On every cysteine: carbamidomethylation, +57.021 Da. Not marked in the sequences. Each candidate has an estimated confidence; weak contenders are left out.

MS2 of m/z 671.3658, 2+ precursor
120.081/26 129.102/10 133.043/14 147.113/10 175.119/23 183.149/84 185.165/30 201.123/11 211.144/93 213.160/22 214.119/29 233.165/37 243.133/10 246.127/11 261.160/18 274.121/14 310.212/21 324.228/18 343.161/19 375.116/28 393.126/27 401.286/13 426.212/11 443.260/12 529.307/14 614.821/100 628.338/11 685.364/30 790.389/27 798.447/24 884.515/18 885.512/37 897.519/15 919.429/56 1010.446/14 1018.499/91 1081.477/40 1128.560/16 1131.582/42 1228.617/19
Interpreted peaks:
175.119: y1
401.286: y3
790.389: y6
919.429: y7
1018.499: y8
1131.582: y9
614.821: y10^2+
211.144: b2
324.228: b3
183.149: a2
185.165: IV-28 internal
213.160: IV internal
310.212: PIV internal
343.161: VEN internal
133.043: imm. C(cam)
First choice: IPIVENCDLLR
Assignment confidence: 0.99
Modified residues: only the fixed ones
Elemental formula: C58H100N16O18S
Cleavages seen: 7 of 10
Source protein: Serine/threonine-protein phosphatase PGAM5, mitochondrial (PSYICH_LOCUS9132, A0A9P0CTH6)
Protein positions: 156-166

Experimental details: Sample organism: Psylliodes chrysocephalus. Experimental condition: material: whole body, adult females (pool of 4). Proteins were digested with trypsin. The spectra come from Q Exactive, and fragmentation was by HCD.